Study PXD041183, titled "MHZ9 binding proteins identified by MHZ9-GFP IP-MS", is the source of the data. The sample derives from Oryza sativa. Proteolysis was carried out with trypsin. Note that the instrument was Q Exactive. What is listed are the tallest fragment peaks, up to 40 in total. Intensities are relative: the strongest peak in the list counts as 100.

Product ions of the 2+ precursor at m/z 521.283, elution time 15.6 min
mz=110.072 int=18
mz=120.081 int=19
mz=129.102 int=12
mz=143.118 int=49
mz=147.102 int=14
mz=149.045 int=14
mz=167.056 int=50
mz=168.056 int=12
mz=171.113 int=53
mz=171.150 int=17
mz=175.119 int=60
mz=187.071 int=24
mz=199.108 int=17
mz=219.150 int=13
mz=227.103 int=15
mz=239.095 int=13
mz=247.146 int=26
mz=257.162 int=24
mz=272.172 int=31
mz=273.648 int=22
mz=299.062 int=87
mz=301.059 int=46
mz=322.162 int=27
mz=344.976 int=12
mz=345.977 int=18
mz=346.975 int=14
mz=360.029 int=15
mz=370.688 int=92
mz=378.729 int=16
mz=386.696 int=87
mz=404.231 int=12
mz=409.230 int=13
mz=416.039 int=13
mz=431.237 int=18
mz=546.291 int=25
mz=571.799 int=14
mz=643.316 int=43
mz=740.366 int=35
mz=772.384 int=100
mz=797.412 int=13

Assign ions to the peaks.
| m/z | ion |
|---|---|
| 175.119 | y1 |
| 272.172 | y2 |
| 409.230 | y3 |
| 546.291 | y4 |
| 273.648 | y4++ |
| 772.384 | y6 |
| 386.696 | y6++ |
| 171.113 | b2 |
| 143.118 | a2 |
| 110.072 | immonium H |

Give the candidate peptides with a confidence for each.
1. GLVPEHHPR - firm

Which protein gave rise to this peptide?
Pyruvate decarboxylase 1 (PDC1, Q0DHF6), residues 290 to 298 (not unique: other genes encoding it, 2).

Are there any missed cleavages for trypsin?
No, none.